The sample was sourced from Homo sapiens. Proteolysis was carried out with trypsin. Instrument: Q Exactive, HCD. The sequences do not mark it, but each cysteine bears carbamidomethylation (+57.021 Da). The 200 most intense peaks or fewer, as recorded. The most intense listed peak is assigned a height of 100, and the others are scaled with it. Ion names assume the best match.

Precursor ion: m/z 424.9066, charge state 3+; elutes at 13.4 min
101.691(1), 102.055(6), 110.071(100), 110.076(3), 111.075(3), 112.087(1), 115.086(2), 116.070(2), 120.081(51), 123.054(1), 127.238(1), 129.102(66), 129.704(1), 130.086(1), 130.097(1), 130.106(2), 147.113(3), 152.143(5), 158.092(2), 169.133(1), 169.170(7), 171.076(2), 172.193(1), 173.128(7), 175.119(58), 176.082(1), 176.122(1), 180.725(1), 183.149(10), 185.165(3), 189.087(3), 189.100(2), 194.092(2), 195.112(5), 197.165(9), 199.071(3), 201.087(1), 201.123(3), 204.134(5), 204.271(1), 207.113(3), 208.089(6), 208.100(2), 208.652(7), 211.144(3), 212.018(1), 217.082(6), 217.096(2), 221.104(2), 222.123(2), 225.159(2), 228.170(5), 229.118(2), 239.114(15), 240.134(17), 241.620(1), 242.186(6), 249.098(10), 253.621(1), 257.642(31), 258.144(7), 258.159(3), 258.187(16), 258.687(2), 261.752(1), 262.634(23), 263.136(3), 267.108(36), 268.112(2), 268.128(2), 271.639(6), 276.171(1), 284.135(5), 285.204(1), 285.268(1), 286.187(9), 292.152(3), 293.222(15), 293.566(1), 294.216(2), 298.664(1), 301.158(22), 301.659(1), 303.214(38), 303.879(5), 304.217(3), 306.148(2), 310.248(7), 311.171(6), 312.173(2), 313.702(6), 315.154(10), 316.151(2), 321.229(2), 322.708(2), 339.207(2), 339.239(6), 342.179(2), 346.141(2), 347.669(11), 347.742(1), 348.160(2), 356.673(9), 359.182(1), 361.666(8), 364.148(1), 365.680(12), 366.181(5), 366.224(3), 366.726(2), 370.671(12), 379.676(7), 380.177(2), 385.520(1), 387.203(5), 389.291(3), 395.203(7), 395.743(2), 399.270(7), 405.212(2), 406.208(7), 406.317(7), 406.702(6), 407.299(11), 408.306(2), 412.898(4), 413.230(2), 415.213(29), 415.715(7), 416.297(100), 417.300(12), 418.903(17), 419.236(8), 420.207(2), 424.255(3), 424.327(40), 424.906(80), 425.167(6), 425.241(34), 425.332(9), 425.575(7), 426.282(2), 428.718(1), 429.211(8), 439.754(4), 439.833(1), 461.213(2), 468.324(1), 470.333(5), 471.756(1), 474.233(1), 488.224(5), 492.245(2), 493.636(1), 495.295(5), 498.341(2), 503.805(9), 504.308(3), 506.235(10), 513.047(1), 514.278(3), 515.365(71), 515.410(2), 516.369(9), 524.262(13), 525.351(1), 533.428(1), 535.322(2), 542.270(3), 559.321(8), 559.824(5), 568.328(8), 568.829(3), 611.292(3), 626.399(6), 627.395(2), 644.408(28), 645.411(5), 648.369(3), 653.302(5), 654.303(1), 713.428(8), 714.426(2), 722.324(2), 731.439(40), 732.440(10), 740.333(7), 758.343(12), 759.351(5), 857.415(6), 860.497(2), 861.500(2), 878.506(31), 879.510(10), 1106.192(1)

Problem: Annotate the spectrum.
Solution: 175.119 [y1+ +R] | 303.214 [y2+ +K] | 416.297 [y3+ +L] | 208.652 [y3++] | 515.365 [y4+ +V] | 258.187 [y4++] | 644.408 [y5+ +E] | 322.708 [y5++] | 731.439 [y6+ +S] | 366.224 [y6++] | 878.506 [y7+ +F] | 439.754 [y7++] | 503.805 [y8++ +K] | 568.328 [y9++ +E] | 267.108 [b2+ +HE] | 395.203 [b3+ +K] | 542.270 [b4+ +F] | 271.639 [b4++] | 315.154 [b5++ +S] | 758.343 [b6+ +E] | 379.676 [b6++] | 857.415 [b7+ +V] | 429.211 [b7++] | 158.092 [y1-NH3+] | 285.204 [y2-H2O+] | 286.187 [y2-NH3+] | 399.270 [y3-NH3+] | 498.341 [y4-NH3+] | 626.399 [y5-H2O+] | 313.702 [y5-H2O++] | 713.428 [y6-H2O+] | 860.497 [y7-H2O+] | 495.295 [y8-NH3++] | 559.321 [y9-H2O++] | 249.098 [b2-H2O+] | 189.100 [b3-H2O++] | 524.262 [b4-H2O+] | 262.634 [b4-H2O++] | 611.292 [b5-H2O+] | 306.148 [b5-H2O++] | 740.333 [b6-H2O+] | 370.671 [b6-H2O++] | 420.207 [b7-H2O++] | 239.114 [a2+] | 514.278 [a4+] | 418.903 [precursor-H2O+++] | 424.906 [precursor+++] | 189.087 [internal SE-CO] | 199.071 [internal SE-H2O] | 201.123 [internal EV-CO] | 217.082 [internal SE] | 229.118 [internal EV] | 240.134 [internal EK-H2O] | 242.186 [internal LK] | 258.144 [internal EK] | 276.171 [internal KF] | 316.151 [internal SEV] | 346.141 [internal FSE-H2O] | 364.148 [internal FSE] | 387.203 [internal EKF-H2O] | 405.212 [internal EKF] | 492.245 [internal EKFS] | 102.055 [Imm-E] | 110.071 [Imm-H] | 112.087 [Imm-R-NH3] | 120.081 [Imm-F] | 111.075 [Imm-H isotope] | 176.122 [y1+ isotope] | 258.687 [y4++ isotope] | 263.136 [b4-H2O++ isotope] | 268.112 [b2+ isotope] | 304.217 [y2+ isotope] | 366.726 [y6++ isotope] | 380.177 [b6++ isotope] | 417.300 [y3+ isotope] | 419.236 [precursor-H2O+++ isotope] | 425.241 [precursor+++ isotope] | 425.575 [precursor+++ 2nd isotope] | 504.308 [y8++ isotope] | 516.369 [y4+ isotope] | 559.824 [y9-H2O++ isotope] | 568.829 [y9++ isotope] | 645.411 [y5+ isotope] | 714.426 [y6-H2O+ isotope] | 732.440 [y6+ isotope] | 759.351 [b6+ isotope] | 861.500 [y7-H2O+ isotope] | 879.510 [y7+ isotope]

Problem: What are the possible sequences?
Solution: HEKFSEVLKR, high, 99%

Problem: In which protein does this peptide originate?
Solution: Creatine kinase B-type (CKB, P12277), residues 305 to 314.

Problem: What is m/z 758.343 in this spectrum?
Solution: Ion: b6+. m/z: 758.343. Corresponds to the first 6 residues (HEKFSE), charge 1+.